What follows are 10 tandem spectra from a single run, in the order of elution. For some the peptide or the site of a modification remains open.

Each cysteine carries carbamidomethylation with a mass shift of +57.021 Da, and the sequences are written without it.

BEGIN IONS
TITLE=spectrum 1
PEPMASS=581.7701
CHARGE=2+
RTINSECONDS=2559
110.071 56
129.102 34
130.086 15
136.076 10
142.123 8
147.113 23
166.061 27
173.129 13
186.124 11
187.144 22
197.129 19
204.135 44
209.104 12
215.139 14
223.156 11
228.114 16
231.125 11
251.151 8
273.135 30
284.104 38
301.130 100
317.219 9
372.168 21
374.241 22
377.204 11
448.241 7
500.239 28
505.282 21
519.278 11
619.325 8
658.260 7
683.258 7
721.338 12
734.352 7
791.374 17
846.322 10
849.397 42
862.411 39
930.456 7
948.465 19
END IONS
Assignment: YHAGN(+0.98)NMGIGK
Reliability: good, 85%
Not ruled out: YHAGNN(+0.98)MGIGK (speculative, 15%)
Elemental formula: C49H75N15O16S | Precursor mass error: +1.7 ppm | Intensity explained: 63% | Bond coverage: 10 of 10 | Order taken from the database: none
Peaks accounted for (best match): 110.071: H immonium | 129.102: y1-H2O | 130.086: y1-NH3 | 136.076: Y immonium | 147.113: y1 | 186.124: y2-H2O | 204.135: y2 | 209.104: int(HA) | 273.135: a2 | 301.130: b2 | 317.219: y3 | 372.168: b3 | 374.241: y4 | 500.239: y10²⁺ | 505.282: y5 | 619.325: y6 | 658.260: b6 | 734.352: y7 | 791.374: y8 | 846.322: b8 | 862.411: y9

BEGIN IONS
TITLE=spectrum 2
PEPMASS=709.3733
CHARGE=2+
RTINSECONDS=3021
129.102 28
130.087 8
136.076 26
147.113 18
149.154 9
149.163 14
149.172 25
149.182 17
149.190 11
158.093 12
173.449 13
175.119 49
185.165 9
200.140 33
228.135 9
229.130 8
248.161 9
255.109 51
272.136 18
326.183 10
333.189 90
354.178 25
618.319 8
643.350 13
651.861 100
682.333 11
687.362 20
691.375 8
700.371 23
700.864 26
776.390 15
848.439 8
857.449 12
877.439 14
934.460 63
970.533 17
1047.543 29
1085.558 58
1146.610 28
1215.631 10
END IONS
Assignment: N(+0.98)RVIGTGTGLDSAR
Reliability: firm, 99%
Not ruled out: none in contention
Elemental formula: C57H100N20O22 | Precursor mass error: -0.0 ppm | Intensity explained: 69% | Bond coverage: 11 of 13 | Order taken from the database: G7-T8, S12-A13
Peaks accounted for: 158.093: y1-NH3 | 175.119: y1 | 229.130: y2-NH3 | 255.109: b2-NH3 | 272.136: b2 | 333.189: y3 | 354.178: b3-NH3 | 618.319: y6 | 643.350: y13-NH3²⁺ | 651.861: y13²⁺ | 700.371: precursor-H2O²⁺ | 700.864: precursor-NH3²⁺ | 776.390: y8 | 857.449: b9 | 877.439: y9 | 934.460: y10 | 970.533: b10 | 1047.543: y11 | 1085.558: b11 | 1146.610: y12

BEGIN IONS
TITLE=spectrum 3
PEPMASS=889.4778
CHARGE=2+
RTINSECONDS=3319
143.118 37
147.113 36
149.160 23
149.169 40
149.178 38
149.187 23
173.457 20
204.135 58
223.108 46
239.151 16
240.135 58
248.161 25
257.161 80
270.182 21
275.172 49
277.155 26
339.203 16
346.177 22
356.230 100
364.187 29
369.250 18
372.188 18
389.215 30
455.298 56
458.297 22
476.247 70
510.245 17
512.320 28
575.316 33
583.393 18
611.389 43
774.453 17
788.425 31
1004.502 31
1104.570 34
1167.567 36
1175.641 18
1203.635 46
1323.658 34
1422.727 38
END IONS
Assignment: NK(+14.02)VVGVYSEGGVVSNAGK
Reliability: good, 90%
Not ruled out: none in contention
Elemental formula: C77H128N22O26 | Precursor mass error: +2.3 ppm | Intensity explained: 71% | Bond coverage: 14 of 17 | Order taken from the database: N1-K2, S8-E9
Peaks accounted for: 147.113: y1 | 204.135: y2 | 239.151: b2-H2O | 240.135: b2-NH3 | 257.161: b2 | 275.172: y3 | 339.203: b3-NH3 | 356.230: b3 | 372.188: y4-NH3 | 389.215: y4 | 455.298: b4 | 476.247: y5 | 512.320: b5 | 575.316: y6 | 583.393: a6 | 611.389: b6 | 774.453: b7 | 788.425: y9 | 1004.502: y11 | 1104.570: b11 | 1167.567: y12 | 1175.641: a12 | 1203.635: b12 | 1323.658: y14 | 1422.727: y15

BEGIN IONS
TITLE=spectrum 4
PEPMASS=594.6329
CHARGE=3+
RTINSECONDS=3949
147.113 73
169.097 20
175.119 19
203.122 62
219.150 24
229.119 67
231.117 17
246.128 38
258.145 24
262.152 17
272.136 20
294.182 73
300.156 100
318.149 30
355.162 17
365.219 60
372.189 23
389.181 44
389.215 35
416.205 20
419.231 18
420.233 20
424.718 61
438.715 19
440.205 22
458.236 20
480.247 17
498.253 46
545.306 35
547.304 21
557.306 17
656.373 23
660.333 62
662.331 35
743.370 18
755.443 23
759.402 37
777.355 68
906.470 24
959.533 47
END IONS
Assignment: RDFKDDVFVN(+0.98)GVNQK
Reliability: firm, 99%
Not ruled out: none in contention
Elemental formula: C78H120N22O26 | Precursor mass error: +1.4 ppm | Intensity explained: 37% | Bond coverage: 10 of 14 | Order taken from the database: R1-D2, F3-K4, G11-V12, N13-Q14
Peaks accounted for: 147.113: y1 | 258.145: y2-NH3 | 272.136: b2 | 372.189: y3-NH3 | 389.181: b6²⁺ | 389.215: y3 | 438.715: b7²⁺ | 545.306: y5 | 547.304: b4 | 660.333: y6 | 662.331: b5 | 759.402: y7 | 777.355: b6 | 906.470: y8

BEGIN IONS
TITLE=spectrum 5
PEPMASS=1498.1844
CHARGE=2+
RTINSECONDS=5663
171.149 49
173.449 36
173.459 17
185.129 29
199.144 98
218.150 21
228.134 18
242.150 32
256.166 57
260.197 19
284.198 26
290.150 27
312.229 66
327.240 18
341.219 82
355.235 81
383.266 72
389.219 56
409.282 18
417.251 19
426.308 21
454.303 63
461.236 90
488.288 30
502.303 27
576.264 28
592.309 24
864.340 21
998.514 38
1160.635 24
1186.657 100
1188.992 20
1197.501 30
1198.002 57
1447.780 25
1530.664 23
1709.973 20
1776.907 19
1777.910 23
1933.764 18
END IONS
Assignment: VVIAAFPGTNSEYDMYNRFNEN(+0.98)GGEAK via the M+1 peak
Reliability: good, 90%
Not ruled out: none in contention
Elemental formula: C131H192N34O45S | Intensity explained: 54% | Bond coverage: 9 of 26 | Order taken from the database: P7-D14, M15-E21, G23-E25, A26-K27
Peaks accounted for: 171.149: a2 | 199.144: b2 | 218.150: y2 | 256.166: int(IAA) | 284.198: int(VIA) | 290.150: int(AAF) | 312.229: b3 | 355.235: int(VIAA) | 383.266: b4 | 426.308: a5 | 454.303: b5 | 461.236: y5 | 576.264: y6 | 1188.992: y21-NH3²⁺ | 1197.501: y21²⁺ | 1198.002: y21²⁺ isotope | 1530.664: y13

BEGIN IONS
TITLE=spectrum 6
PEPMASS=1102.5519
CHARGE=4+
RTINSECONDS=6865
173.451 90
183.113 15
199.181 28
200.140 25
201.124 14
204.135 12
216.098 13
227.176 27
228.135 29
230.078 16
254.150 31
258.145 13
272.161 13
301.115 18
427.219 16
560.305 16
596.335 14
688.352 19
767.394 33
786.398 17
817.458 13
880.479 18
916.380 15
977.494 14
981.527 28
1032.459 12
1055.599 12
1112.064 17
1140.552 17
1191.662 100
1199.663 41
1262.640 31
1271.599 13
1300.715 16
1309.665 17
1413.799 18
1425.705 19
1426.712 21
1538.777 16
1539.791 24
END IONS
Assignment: VTALLNSYREDYLLGMENTPTIDGGYDNVPITIYEEAKK via the M+1 peak
Reliability: good, 85%
Not ruled out: none in contention
Elemental formula: C196H305N47O66S | Intensity explained: 46% | Bond coverage: 10 of 38 | Order taken from the database: V1-T2, L4-D11, L14-T19, P20-V29, P30-I31, Y34-K39
Peaks accounted for: 183.113: b2-H2O | 201.124: b2 | 230.078: int(DGG) | 254.150: b3-H2O | 272.161: b3 | 427.219: int(PTID) | 596.335: y10²⁺ | 767.394: y6 | 880.479: y7 | 981.527: y8 | 1112.064: y20²⁺ | 1191.662: y10 | 1262.640: b11 | 1425.705: b12 | 1426.712: b12 isotope | 1538.777: b13 | 1539.791: b13 isotope

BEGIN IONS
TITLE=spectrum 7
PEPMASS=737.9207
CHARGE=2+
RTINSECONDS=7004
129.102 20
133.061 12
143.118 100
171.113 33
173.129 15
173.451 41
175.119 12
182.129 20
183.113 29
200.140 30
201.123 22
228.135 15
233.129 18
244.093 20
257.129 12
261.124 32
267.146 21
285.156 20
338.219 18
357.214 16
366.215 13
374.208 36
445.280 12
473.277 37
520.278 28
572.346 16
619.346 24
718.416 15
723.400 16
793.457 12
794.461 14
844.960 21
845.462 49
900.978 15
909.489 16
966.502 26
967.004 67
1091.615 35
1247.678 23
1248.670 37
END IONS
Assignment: QVGVPYIVVYLN(-17.03)K
Reliability: fair, 75%
Not ruled out: none in contention
Peaks accounted for: 129.102: y1-H2O | 200.140: a2 | 228.135: b2 | 267.146: b3-H2O | 285.156: b3 | 357.214: y3 | 366.215: b4-H2O | 374.208: int(PYI) | 473.277: int(VPYI) | 520.278: y4 | 572.346: int(PYIVV) | 619.346: y5 | 718.416: y6 | 1091.615: y9

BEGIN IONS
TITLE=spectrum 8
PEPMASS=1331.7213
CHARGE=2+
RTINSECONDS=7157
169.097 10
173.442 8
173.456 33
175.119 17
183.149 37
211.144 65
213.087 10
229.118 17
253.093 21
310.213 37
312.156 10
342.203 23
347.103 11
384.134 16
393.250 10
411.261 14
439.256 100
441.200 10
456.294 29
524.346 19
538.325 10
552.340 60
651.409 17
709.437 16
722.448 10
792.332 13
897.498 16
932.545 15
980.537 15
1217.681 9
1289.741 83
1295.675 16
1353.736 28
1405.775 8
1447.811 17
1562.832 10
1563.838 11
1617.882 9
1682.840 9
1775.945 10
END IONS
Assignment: PLVEIVATGTGGVDPLVM(+15.99)GMGPVPAIR
Reliability: good, 90%
Not ruled out: none in contention
Elemental formula: C118H200N30O35S2 | Precursor mass error: +1.8 ppm | Intensity explained: 74% | Bond coverage: 11 of 26 | Order taken from the database: P1-L2, T8-D14, P15-M18, G19-M20, G21-V23, P24-I26
Peaks accounted for: 169.097: int(PA) | 175.119: y1 | 183.149: a2 | 211.144: b2 | 213.087: int(DP) | 229.118: int(VE) | 310.213: b3 | 312.156: int(VDP) | 342.203: int(LVE) | 411.261: a4 | 439.256: b4 | 456.294: y4 | 524.346: a5 | 552.340: b5 | 651.409: b6 | 709.437: y7 | 722.448: b7 | 897.498: y9 | 980.537: y10-CH4SO | 1289.741: y13-CH4SO | 1353.736: y13 | 1617.882: y17-CH4SO | 1775.945: y19-CH4SO

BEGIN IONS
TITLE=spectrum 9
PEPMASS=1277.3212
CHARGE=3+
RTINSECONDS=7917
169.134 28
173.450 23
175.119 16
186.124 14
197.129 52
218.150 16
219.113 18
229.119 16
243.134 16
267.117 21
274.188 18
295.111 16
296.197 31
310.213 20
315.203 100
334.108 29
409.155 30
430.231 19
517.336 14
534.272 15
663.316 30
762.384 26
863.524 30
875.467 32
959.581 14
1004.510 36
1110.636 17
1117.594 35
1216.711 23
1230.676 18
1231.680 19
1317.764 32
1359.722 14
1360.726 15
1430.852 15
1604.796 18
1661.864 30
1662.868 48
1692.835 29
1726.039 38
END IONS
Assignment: unassigned

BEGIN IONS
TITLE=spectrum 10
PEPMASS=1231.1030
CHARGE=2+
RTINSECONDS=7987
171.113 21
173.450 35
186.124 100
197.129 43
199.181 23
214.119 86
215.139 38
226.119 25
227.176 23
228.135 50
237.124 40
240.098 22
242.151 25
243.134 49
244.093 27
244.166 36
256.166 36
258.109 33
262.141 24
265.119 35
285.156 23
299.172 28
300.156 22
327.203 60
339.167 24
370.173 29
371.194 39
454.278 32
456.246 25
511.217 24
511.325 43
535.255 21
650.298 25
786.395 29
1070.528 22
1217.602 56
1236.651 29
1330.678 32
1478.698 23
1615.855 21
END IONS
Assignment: NVIEQIDAVEDVLEELN(+0.98)CLDK via the M+2 peak
Reliability: speculative, 35%
Not ruled out: NVIEQIDAVEDVLEELNCLDK via the M+3 peak (speculative, 10%); NVIEQ(+0.98)IDAVEDVLEELNCLDK via the M+2 peak (speculative, 10%)
Peaks accounted for (best match): 186.124: a2 | 214.119: b2 | 262.141: y2 | 300.156: int(IDA) | 327.203: b3 | 371.194: int(IEQ) | 456.246: b4 | 535.255: y4

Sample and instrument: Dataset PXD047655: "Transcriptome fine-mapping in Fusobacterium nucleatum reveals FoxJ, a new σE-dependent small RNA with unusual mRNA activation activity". The analysed material came from Fusobacterium nucleatum subsp. nucleatum ATCC 23726. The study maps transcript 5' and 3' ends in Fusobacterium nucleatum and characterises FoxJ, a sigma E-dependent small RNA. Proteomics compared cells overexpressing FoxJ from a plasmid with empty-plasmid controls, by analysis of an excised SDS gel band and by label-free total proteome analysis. Recorded for this sample: strain: ATCC 23726; material: cells; genome: NZ_CP028109.1. The digestion used trypsin. The spectra come from Orbitrap Fusion, and fragmentation was by HCD.